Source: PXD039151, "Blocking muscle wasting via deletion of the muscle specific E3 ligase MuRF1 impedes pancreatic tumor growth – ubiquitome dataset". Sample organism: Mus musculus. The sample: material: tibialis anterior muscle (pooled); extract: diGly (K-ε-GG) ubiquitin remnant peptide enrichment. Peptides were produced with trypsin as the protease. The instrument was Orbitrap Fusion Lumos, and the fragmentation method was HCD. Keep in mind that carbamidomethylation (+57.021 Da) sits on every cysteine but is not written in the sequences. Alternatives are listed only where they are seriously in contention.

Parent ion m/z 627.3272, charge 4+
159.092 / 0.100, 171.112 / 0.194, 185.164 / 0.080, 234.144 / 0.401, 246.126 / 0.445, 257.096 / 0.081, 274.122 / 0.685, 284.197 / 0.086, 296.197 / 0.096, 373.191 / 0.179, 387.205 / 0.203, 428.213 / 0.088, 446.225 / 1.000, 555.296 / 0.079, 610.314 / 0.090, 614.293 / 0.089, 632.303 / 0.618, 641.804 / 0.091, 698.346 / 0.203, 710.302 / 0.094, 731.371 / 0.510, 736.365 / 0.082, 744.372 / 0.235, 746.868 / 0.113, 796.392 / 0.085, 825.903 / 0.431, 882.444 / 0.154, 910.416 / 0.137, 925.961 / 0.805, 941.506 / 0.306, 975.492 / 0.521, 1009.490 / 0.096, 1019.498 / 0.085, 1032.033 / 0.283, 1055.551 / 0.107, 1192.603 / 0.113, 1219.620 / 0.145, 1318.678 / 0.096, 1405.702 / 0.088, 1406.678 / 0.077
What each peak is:
234.144 → y2 +SK
446.225 → y4 +PD
632.303 → y5 +W
731.371 → y6 +V
941.506 → y8 +PI
1055.551 → y9 +N
1192.603 → y10 +H
744.372 → y13++ +GTH
825.903 → y14++ +Y
882.444 → y15++ +I
925.961 → y16++ +S
975.492 → y17++ +V
1032.033 → y18++ +L
171.112 → b2 +GI
284.197 → b3 +I
428.213 → y4-H2O
614.293 → y5-H2O
246.126 → int(IC-CO)
274.122 → int(IC)
373.191 → int(CLV)
387.205 → int(IIC)
159.092 → Imm-W
Possible peptides:
  GIICLVSIYGTHHNPIVWPDSK | 0.99
Mods: only the fixed ones
Intensity explained: 81%
Cleavages seen: 15 of 21
From protein: Cytochrome P450, family 4, subfamily f, polypeptide 39 (Cyp4f39, Q8BGU0)
Organism: Mus musculus
Precursor neutral mass: 2505.280 Da
Order taken from the database: G1-I2, G10-H12, P15-I16, P19-D20, S21-K22